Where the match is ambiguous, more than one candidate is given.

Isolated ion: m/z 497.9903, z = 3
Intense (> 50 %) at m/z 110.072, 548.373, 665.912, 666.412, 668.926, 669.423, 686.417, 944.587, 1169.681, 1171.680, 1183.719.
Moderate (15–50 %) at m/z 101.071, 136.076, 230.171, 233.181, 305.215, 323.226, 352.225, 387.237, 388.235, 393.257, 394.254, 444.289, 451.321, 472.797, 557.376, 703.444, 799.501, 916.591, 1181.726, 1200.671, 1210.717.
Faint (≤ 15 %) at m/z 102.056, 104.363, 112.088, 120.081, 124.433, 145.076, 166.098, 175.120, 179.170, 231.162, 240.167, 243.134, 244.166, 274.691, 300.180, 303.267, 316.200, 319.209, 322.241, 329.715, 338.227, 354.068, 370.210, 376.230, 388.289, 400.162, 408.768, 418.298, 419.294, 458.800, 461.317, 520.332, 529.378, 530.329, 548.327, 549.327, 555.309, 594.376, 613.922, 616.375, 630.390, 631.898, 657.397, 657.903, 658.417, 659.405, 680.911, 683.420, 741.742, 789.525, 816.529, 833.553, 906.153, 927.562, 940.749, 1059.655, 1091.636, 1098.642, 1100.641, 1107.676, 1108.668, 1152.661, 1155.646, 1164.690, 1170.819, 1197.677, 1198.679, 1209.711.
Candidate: (tmtpro)-RIEIQPK(tmtpro)
ID confidence: strong
Not ruled out: none
Chemical formula: C55[13C]14H120N14[15N]4O17 | Mass error: +4.1 ppm | Explained intensity: 31% | Cleavages seen: 5 of 6 | Protein match: Coatomer subunit beta' (COPB2, P35606) | Species: Homo sapiens
Fragment ions: 548.373 y(2), 686.417 b(3)-17, 944.587 b(5), 352.225 b(3)(2+), 451.321 y(1), 305.215 cleaved tag, 916.591 a(5), 557.376 b(2)-17, 472.797 b(5)(2+), 703.444 b(3), 101.071 imm. Q, 799.501 b(4)-17, 659.405 y(3)-17, 816.529 b(4), 231.162 b(1)(2+), 274.691 y(2)(2+), 461.317 b(1), 927.562 b(5)-17, 102.056 imm. E, 789.525 y(4), 408.768 b(4)(2+), 112.088 imm. R-17

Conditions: Organism of origin: Homo sapiens. Sample details: material: cells; health: childhood B cell precursor acute lymphoblastic leukemia; extract: soluble protein after heat treatment; fraction: 56. The enzyme used for digestion was trypsin. These are HCD spectra acquired on Q Exactive HF.